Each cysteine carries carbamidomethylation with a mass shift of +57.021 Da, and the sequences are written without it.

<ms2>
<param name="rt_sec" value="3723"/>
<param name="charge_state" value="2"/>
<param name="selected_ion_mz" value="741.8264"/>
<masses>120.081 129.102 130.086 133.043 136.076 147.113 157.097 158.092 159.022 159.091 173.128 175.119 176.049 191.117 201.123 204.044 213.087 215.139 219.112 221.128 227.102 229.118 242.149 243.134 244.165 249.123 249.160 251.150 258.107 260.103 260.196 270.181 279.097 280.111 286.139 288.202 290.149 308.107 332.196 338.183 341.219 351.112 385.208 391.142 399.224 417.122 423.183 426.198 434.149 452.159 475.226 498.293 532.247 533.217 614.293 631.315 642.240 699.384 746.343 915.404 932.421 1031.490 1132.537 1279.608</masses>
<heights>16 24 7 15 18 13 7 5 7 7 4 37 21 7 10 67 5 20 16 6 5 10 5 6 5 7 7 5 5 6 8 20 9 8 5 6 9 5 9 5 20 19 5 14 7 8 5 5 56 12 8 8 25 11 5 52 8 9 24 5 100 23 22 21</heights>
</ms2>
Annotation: 175.119 y1+ +R; 290.149 y2+ +D; 475.226 y4+ +GQ; 532.247 y5+ +G; 631.315 y6+ +V; 746.343 y7+ +D; 932.421 y8+ +W; 1031.490 y9+ +V; 1132.537 y10+ +T; 1279.608 y11+ +F; 204.044 b1+ +[Carbamyl]-C; 351.112 b2+ +F; 452.159 b3+ +T; 158.092 y1-NH3+; 614.293 y6-NH3+; 434.149 b3-H2O+; 533.217 b4-H2O+; 176.049 a1+; 129.102 internal VG-CO; 157.097 internal VG; 173.128 internal TV-CO; 201.123 internal TV; 221.128 internal FT-CO; 249.123 internal FT; 120.081 immonium F; 133.043 immonium C(cam); 159.091 immonium W
Assignment: [Carbamyl]-CFTVWDVGGQDR (99%)
Modifications: carbamylation on the N-terminus
Monoisotopic mass: 1481.6358 Da
Mass error: +1.7 ppm
Explained intensity: 66%
Backbone bonds with an ion: 10 of 11
Order not shown by the fragments: G9-Q10

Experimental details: Sampled organism(s): Homo sapiens. Recorded for this sample: clinical group: histologically normal; time: adult; material: monocytes; extract: basic reversed-phase peptide fractionation; method: basic reversed-phase fractionation, LTQ Orbitrap Elite; fraction: 14. The peptide ions were fragmented by HCD.